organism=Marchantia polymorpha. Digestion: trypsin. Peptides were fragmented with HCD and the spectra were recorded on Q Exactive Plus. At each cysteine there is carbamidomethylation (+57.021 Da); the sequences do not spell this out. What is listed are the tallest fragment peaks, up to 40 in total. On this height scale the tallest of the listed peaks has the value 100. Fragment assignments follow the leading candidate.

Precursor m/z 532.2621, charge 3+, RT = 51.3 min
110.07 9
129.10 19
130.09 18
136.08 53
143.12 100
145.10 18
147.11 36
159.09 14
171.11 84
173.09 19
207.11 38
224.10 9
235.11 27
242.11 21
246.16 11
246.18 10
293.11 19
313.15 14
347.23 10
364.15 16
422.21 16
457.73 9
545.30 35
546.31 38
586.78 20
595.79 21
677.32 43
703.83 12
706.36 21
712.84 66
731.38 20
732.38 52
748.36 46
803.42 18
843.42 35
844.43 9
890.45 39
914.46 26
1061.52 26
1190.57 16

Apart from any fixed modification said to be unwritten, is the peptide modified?
No modification to report.

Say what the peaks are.
147.11: y1 | 246.18: y2 | 347.23: y3 | 706.36: y6 | 843.42: y7 | 422.21: y7²⁺ | 914.46: y8 | 457.73: y8²⁺ | 1061.52: y9 | 1190.57: y10 | 595.79: y10²⁺ | 677.32: y11²⁺ | 712.84: y12²⁺ | 748.36: y13²⁺ | 171.11: b2 | 129.10: y1-H2O | 130.09: y1-NH3 | 586.78: y10-H2O²⁺ | 703.83: y12-H2O²⁺ | 143.12: a2 | 207.11: internal-AY-CO | 235.11: internal-AY | 293.11: internal-YE | 364.15: internal-AYE | 110.07: imm H | 136.08: imm Y

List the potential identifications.
VAAYEFAHTEETVK (99%)

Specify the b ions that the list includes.
b2.

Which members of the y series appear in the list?
y1, y2, y3, y6, y7, y8, y9, y10, y11, y12 and y13.

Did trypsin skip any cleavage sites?
No missed cleavages.